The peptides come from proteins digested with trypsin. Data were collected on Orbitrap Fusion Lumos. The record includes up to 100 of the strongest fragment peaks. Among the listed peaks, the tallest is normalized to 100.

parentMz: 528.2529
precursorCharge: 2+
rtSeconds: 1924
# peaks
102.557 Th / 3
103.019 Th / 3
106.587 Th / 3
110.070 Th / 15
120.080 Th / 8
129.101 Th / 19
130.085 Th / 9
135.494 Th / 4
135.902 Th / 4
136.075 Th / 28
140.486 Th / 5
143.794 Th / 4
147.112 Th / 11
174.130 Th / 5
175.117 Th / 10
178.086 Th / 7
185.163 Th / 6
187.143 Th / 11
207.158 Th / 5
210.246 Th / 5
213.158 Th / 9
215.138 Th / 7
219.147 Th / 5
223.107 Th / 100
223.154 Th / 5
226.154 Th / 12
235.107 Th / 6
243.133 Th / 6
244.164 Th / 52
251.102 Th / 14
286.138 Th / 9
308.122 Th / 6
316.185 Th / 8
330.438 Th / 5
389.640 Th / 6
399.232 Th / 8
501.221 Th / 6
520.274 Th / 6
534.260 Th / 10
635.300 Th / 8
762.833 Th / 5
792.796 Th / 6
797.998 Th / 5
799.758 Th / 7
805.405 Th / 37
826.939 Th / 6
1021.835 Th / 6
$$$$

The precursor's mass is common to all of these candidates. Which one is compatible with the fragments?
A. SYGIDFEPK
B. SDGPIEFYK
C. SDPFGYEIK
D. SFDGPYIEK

A: SYGIDFEPK.

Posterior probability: 99%
Marked peaks:
immonium F 120.080
y1-18 129.101
y1-17 130.085
immonium Y 136.075
y1 147.112
a2 223.107
y2-18 226.154
y2 244.164
b2 251.102
internal-GID 286.138
b3 308.122
y4 520.274
y5 635.300
y7 805.405